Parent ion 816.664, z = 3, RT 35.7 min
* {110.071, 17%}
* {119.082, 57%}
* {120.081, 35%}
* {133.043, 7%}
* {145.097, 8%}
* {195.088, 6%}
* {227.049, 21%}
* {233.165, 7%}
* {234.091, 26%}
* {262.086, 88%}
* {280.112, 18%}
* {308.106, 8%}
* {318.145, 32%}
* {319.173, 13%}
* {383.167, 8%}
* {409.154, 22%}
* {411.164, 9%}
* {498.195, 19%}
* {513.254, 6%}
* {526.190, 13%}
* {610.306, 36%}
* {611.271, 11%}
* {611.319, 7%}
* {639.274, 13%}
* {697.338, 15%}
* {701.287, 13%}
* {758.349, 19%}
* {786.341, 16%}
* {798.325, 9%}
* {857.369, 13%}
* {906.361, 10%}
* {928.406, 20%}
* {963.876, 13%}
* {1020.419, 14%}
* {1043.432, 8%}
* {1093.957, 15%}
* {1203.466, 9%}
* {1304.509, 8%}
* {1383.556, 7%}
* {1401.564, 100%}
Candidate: TC(cam)FLDTDGHPTC(cam)DAC(cam)SPGHSGR (99%)
Elemental formula: C97H146N32O37S3
Intensity explained: 70%
Cleavages seen: 15 of 21
Taxon: Homo sapiens
Precursor neutral mass: 2446.970 Da
Order taken from the database: T1-C2, T6-D7, G8-H9, G18-H19, S20-R22
Explained peaks:
m/z 1401.564: y13
m/z 262.086: b2
m/z 610.306: y6
m/z 120.081: immonium F
m/z 234.091: a2
m/z 409.154: b3
m/z 928.406: y9
m/z 280.112: C(cam)F-28 internal
m/z 110.071: immonium H
m/z 697.338: y7
m/z 1093.957: y20(2+)
m/z 1020.419: y19(2+)
m/z 701.287: y13(2+)
m/z 857.369: y8
m/z 963.876: y18(2+)
m/z 319.173: y3
m/z 906.361: y17(2+)
m/z 1203.466: y11
m/z 411.164: TDGH internal
m/z 798.325: y15(2+)
m/z 1043.432: y10
m/z 1304.509: y12
m/z 308.106: C(cam)F internal
m/z 1383.556: y13-18
m/z 133.043: immonium C(cam)
m/z 195.088: GH internal
m/z 513.254: y5

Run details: The sample was taken from Homo sapiens. Sample conditions: clinical group: histologically normal; time: adult; material: urinary bladder; extract: basic reversed-phase peptide fractionation; method: basic reversed-phase fractionation, LTQ Orbitrap Elite; fraction: 24. Peptide fragmentation: HCD.